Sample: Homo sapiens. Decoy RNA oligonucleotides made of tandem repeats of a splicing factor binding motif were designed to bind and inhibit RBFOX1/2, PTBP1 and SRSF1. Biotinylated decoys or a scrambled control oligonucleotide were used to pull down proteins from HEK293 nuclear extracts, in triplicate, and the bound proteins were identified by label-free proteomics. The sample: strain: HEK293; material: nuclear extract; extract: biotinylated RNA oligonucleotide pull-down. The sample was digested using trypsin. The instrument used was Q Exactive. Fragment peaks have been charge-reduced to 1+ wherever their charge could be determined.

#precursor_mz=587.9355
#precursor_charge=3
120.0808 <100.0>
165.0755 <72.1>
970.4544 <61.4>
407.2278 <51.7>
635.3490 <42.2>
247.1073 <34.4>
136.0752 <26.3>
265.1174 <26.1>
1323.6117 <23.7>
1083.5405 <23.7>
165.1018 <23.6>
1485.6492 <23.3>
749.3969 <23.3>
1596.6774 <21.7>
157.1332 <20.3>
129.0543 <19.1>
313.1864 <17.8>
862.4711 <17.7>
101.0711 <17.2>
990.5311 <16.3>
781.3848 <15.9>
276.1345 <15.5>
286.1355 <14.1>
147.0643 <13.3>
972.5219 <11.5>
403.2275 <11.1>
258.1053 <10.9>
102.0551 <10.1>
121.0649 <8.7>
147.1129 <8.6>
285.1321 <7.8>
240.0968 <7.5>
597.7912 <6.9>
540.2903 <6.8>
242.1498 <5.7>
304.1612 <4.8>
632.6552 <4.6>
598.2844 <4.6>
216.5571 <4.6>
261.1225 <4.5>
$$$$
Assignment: EYEQELSDDLHVER (strong)
Theoretical neutral mass: 1760.7853 Da | Cleavages seen: 5 of 13 | From protein: Large ribosomal subunit protein mL55 (MRPL55, Q7Z7F7) | Protein positions: 105-118 | Species: Homo sapiens | Stretches of unproven order: E1-E5, S7-L10, E13-R14
Peak assignments: y2 (304.1612); y3 (403.2275); y4 (540.2903); y8 (970.4544); y9 (1083.5405); y10-H2O^2 (597.7912); y10-NH3^2 (598.2844); y11-NH3 (1323.6117); a1 (102.0551); a2 (265.1174); imm. Q (101.0711); imm. Y (136.0752)